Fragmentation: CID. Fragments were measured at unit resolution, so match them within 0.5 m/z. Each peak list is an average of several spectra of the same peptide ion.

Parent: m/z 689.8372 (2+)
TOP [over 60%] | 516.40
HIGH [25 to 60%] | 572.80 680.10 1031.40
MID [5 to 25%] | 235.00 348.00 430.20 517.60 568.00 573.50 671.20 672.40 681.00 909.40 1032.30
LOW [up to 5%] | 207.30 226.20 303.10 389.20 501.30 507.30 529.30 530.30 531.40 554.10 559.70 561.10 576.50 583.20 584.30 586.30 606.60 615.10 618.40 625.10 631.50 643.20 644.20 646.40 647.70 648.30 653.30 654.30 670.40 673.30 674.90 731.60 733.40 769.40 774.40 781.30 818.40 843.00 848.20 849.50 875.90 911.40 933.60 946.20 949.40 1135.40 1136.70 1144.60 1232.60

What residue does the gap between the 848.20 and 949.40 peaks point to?
Observed difference: 101.20. Matching residue: threonine (T). Residue mass: 101.05.

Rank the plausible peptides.
SFIPC[+57.0215]QDTPSVK, near certain, 99%

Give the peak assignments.
516.40 y9^2+, 1031.40 y9, 572.80 y10^2+, 1032.30 y9 M+1, 430.20 y4, 235.00 b2, 348.00 b3, 507.30 y9-H2O^2+, 848.20 b7, 949.40 b8, 531.40 y5, 1232.60 b11, 1144.60 y10

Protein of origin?
Leucine aminopeptidase 2 (lap2, O94544), residues 144 to 155.

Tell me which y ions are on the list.
y4, y5, y9 and y10.

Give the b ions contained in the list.
b2, b3, b7, b8 and b11.